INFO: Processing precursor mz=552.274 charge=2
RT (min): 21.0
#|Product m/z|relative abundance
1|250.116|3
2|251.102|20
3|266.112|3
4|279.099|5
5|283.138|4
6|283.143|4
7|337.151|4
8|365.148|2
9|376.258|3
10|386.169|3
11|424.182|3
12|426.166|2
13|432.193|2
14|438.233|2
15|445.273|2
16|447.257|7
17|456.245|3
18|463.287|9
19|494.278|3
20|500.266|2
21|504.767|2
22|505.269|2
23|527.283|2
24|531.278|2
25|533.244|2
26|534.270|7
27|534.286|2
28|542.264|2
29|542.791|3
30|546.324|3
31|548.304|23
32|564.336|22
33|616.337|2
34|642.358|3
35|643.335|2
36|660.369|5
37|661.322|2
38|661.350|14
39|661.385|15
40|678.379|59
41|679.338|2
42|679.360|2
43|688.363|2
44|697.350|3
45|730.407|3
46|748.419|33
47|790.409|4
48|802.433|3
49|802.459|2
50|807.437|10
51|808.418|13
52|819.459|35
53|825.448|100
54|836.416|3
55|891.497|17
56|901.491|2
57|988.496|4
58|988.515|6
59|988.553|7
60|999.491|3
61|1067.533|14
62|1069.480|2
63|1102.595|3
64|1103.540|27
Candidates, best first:
1. DYFNTSTKK (very high)
Mods: none
Explained intensity: 54%
Cleavages seen: 6 of 8
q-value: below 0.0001
Neutral mass: 1102.533 Da
Order taken from the database: T7-K9
Peak annotations: 376.258 y3, 463.287 y4, 564.336 y5, 678.379 y6, 825.448 y7, 988.515 y8, 279.099 b2, 426.166 b3, 445.273 y4-H2O, 546.324 y5-H2O, 660.369 y6-H2O, 661.350 y6-NH3, 807.437 y7-H2O, 808.418 y7-NH3, 251.102 a2, 1103.540 precursor
Looks chimeric with: NPAASITTAQK, charge 2, m/z 551.30; its peaks: 283.138 b3, 447.257 y4, 548.304 y5, 661.385 y6, 748.419 y7, 819.459 y8

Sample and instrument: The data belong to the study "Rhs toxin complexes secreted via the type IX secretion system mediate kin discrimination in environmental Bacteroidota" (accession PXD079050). Sample origin: Chryseobacterium nematophagum. Protease for the digest: trypsin. The spectra were recorded on timsTOF HT.